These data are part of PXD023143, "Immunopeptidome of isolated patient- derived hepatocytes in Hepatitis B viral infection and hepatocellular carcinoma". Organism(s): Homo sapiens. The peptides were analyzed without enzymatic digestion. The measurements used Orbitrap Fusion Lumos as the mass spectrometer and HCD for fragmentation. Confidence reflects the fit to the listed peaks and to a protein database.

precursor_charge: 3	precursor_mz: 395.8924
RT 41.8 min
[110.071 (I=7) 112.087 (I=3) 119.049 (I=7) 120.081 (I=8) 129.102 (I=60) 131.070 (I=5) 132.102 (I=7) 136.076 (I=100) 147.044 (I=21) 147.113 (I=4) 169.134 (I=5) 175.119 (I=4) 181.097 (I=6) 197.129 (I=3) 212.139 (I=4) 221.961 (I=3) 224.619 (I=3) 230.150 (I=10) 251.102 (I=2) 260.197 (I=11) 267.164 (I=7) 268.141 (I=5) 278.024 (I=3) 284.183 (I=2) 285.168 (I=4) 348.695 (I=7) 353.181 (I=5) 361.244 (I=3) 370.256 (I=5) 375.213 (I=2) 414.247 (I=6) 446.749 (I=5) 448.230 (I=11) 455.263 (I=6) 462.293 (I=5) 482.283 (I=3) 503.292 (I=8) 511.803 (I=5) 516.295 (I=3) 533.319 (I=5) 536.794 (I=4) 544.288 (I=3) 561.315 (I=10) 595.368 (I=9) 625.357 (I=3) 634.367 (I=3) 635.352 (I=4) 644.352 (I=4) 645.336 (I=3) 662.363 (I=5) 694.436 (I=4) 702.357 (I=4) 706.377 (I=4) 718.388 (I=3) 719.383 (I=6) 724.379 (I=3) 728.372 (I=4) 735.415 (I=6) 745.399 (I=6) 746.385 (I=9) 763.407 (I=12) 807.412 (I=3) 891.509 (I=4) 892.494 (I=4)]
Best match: YQRIYTTKI 99%
PTMs: none; Formula: C55H88N14O15; Explained intensity: 37%; Backbone bonds with an ion: 7 of 8; Residues the ladder does not order: Q2-R3
Ion assignments: immonium R-NH3 at 112.087; y1+ at 132.102; immonium Y at 136.076; b3++ at 224.619; y2+ at 260.197; y3+ at 361.244; b3+ at 448.230; y4+ at 462.293; y8-NH3++ at 503.292; y8++ at 511.803; a4+ at 533.319; b4-NH3+ at 544.288; b4+ at 561.315; y5+ at 625.357; b5+ at 724.379; b6-H2O+ at 807.412